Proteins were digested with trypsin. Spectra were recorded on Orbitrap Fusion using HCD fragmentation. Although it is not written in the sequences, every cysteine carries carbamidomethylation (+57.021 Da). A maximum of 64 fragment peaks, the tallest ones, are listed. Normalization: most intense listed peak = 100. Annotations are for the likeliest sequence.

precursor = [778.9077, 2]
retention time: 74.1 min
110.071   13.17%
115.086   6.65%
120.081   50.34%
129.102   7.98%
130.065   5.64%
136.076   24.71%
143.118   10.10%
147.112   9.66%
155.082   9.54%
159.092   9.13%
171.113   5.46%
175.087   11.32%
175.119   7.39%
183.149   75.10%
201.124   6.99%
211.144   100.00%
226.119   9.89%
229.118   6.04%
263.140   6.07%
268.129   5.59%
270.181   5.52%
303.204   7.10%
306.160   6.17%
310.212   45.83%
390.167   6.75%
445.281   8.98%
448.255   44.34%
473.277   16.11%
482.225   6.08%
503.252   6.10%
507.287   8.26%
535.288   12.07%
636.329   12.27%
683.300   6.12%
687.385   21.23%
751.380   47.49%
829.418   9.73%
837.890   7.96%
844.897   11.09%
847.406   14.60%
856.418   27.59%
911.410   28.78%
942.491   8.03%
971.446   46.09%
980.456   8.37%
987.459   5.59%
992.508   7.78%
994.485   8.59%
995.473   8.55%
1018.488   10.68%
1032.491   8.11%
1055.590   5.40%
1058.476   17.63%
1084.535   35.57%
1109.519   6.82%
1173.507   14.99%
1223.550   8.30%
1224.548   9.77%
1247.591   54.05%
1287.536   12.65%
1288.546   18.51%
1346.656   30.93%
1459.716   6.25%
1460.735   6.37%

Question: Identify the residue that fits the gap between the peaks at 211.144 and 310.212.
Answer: Peak-to-peak difference 99.068; matches valine (V), residue mass 99.068.

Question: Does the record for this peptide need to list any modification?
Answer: Modifications to report: none.

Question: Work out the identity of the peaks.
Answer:
- 211.14: b2
- 183.15: a2
- 1247.59: y11
- 120.08: immonium F
- 971.45: y9
- 310.21: b3
- 448.26: y4
- 1084.54: y10
- 1346.66: y12
- 856.42: y8
- 136.08: immonium Y
- 473.28: b4
- 636.33: y6
- 535.29: y5
- 147.11: y1
- 155.08: internal PG
- 445.28: a4
- 129.10: y1-H2O
- 201.12: internal LD-CO
- 263.14: internal VY
- 229.12: internal LD

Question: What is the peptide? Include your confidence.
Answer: PLVYLDGYTSPGFK - 90%

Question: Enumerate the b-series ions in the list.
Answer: b2, b3 and b4.

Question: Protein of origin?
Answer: Collagen type XII alpha 1 chain (Col12a1, A0A0G2KAJ7), residues 2510 to 2523.